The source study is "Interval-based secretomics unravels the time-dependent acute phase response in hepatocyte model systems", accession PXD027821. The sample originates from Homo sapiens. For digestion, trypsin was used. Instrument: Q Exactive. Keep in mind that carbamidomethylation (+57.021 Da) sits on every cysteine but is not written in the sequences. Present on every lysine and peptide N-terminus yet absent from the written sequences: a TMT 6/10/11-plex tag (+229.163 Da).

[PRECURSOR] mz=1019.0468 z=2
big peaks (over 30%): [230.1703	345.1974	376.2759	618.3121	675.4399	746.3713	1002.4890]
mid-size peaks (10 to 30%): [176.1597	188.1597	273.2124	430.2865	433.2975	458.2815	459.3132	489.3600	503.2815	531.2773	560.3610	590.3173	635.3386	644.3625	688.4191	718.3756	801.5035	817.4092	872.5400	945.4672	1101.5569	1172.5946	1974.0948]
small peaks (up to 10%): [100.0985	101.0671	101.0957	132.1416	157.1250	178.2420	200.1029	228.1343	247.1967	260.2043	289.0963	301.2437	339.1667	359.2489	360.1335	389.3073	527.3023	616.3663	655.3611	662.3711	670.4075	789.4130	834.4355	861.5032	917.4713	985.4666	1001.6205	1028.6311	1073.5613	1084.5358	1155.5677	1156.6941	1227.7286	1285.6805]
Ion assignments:
y1	376.28
b1	345.20
b2	458.28
b3	618.31
b4	746.37
b5	817.41
b6	945.47
b7	1002.49
b8	1101.56
b9	1172.59
b10	1285.68
y1-NH3	359.25
y2-CH4SO	459.31
y3-CH4SO	560.36
y4-CH4SO	688.42
y5-CH4SO	801.50
y6-CH4SO	872.54
y8-CH4SO	1028.63
y9-CH4SO	1156.69
y10-CH4SO	1227.73
b7-NH3	985.47
b8-NH3	1084.54
b9-NH3	1155.57
a2	430.29
a3	590.32
a4	718.38
a5	789.41
a6	917.47
a8	1073.56
internal QA	200.10
internal GVA	228.13
internal CQ	289.10
internal CQA	360.13
cleaved tag	230.17
Suggested sequence: DLCQAQGVALQTM[Oxidation]K
Match probability: 99%
PTMs: oxidation on M13 | Formula: C80[13C]8H151N21[15N]2O27S2 | Error: -0.5 ppm | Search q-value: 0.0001 | From protein: Alpha-fetoprotein (AFP, P02771) | Position in protein: 536-549 | Species: Homo sapiens | Observed mass: 2036.079 Da | Residues the ladder does not order: Q11-M13